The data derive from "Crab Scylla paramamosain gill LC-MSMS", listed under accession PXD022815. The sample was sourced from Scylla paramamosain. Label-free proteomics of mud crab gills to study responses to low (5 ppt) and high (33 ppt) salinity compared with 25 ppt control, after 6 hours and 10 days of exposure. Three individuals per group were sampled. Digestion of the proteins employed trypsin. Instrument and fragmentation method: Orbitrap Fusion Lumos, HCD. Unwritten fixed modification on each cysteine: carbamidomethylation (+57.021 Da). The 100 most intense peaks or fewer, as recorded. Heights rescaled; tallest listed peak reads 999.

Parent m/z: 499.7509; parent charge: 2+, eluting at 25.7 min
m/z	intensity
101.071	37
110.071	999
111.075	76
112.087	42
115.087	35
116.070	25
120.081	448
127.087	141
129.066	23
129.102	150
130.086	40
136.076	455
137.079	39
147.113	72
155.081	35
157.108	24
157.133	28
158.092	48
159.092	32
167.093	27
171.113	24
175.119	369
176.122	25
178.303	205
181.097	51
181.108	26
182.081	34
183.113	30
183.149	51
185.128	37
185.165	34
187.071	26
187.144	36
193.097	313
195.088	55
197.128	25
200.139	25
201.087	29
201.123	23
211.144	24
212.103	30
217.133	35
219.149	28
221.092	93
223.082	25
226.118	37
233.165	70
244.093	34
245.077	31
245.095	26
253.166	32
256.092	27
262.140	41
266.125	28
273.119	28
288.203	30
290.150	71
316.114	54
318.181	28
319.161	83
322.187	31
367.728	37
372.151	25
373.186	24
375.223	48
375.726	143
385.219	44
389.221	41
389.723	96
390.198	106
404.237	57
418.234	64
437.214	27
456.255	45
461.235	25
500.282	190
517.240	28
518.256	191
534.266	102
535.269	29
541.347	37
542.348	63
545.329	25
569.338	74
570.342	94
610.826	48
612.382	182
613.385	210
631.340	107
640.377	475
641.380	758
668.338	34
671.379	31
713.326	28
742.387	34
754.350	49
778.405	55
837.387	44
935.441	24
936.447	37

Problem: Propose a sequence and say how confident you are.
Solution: GYFLGAAGDK (99%)

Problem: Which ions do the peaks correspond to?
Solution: 120.081 is imm. F | 129.102 is y1-H2O | 130.086 is y1-NH3 | 136.076 is imm. Y | 137.079 is imm. Y M+1 | 147.113 is y1 | 193.097 is a2 | 221.092 is b2 | 244.093 is internal AGD | 262.140 is y2 | 318.181 is internal FLG | 319.161 is y3 | 389.221 is internal FLGA | 390.198 is y4 | 461.235 is y5 | 518.256 is y6 | 631.340 is y7 | 778.405 is y8